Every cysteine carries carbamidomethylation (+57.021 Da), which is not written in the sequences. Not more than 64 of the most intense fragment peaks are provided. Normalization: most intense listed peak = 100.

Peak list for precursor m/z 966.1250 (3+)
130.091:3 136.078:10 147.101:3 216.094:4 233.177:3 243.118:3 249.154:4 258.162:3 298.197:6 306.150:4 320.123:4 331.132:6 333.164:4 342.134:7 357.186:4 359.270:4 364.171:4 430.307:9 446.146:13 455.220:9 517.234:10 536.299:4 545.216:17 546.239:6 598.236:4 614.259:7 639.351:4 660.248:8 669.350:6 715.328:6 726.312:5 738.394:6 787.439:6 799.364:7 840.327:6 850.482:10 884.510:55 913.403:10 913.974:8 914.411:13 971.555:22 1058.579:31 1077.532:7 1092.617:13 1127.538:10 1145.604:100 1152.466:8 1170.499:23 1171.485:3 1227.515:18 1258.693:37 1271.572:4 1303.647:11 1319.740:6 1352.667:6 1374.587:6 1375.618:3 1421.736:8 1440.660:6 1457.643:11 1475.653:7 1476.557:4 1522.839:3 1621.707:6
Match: TNDDVDGPVEGAGFTYISSSPDEIALVK (confidence 99%)
Error: -4.5 ppm
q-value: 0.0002
Fragment assignments: 130.091 is y1-NH3, 136.078 is imm. Y, 216.094 is b2, 306.150 is int(GFT), 331.132 is b3, 342.134 is int(PDE), 359.270 is y3, 430.307 is y4, 446.146 is b4, 455.220 is int(PDEI), 517.234 is a5, 545.216 is b5, 660.248 is b6, 787.439 is y7, 884.510 is y8, 913.403 is b9, 971.555 is y9, 1058.579 is y10, 1145.604 is y11, 1152.466 is b12-H2O, 1170.499 is b12, 1171.485 is b12 isotope, 1227.515 is b13, 1258.693 is y12, 1374.587 is b14, 1421.736 is y13, 1457.643 is b15-H2O, 1475.653 is b15, 1522.839 is y14, 1621.707 is b16-NH3

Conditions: The digestion used trypsin.